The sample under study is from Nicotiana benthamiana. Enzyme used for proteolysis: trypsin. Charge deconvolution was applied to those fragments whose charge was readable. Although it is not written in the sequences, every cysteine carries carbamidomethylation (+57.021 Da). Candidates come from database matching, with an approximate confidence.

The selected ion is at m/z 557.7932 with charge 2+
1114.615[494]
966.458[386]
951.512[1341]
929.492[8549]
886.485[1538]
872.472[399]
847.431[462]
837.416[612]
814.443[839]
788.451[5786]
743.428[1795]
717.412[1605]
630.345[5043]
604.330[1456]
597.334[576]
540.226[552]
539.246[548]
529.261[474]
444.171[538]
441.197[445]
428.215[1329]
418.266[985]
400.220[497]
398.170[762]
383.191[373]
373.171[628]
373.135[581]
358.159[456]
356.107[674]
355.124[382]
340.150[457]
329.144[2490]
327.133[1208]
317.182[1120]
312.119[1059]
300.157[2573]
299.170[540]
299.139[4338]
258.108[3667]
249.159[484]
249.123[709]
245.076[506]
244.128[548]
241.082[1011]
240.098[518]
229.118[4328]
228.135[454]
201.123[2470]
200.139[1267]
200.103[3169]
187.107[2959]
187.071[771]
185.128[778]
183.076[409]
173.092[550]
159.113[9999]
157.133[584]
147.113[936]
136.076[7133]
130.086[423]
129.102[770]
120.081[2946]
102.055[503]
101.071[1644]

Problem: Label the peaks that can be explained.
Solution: 101.07 [Imm-Q]; 102.06 [Imm-E]; 129.10 [y1-H2O+]; 130.09 [y1-NH3+]; 136.08 [Imm-Y]; 147.11 [y1+]; 299.14 [a2+]; 327.13 [b2+]; 398.17 [b3+]; 400.22 [internal AISQ]; 604.33 [y5+]; 717.41 [y6+]; 788.45 [y7+]; 951.51 [y8+]

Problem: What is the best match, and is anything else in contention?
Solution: YYAISQIEK
Confidence in the match: firm, 99%
Next best: nothing close